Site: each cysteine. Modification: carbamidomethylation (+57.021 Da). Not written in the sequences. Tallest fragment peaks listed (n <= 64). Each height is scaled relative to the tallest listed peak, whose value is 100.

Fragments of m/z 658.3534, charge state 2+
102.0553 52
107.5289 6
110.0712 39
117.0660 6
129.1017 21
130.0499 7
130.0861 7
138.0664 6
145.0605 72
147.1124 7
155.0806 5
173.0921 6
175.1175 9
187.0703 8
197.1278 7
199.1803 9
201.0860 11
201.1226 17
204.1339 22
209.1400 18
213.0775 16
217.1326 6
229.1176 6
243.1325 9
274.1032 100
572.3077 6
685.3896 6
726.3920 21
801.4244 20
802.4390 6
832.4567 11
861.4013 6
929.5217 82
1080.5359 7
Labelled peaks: {"102.0553": "imm. E", "117.0660": "a2", "129.1017": "y1-H2O", "130.0861": "y1-NH3", "145.0605": "b2", "147.1124": "y1", "187.0703": "GE internal", "204.1339": "y2", "243.1325": "EL internal", "274.1032": "b3", "572.3077": "y5", "685.3896": "y6", "726.3920": "b7-H2O", "832.4567": "y7", "929.5217": "y8"}
Top hit: SGELPFLRPDGK [very high]
Modifications: none | Backbone bonds with an ion: 8 of 11 | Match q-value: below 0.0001 | Residues whose order the peaks leave open: S1-G2, R8-D10

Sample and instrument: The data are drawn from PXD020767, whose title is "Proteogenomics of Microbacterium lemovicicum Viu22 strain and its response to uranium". Taxonomy: Microbacterium sp. LEw-1055. The sample: strain: Viu22. Cleavage enzyme: trypsin. Instrument for these spectra: Q Exactive HF.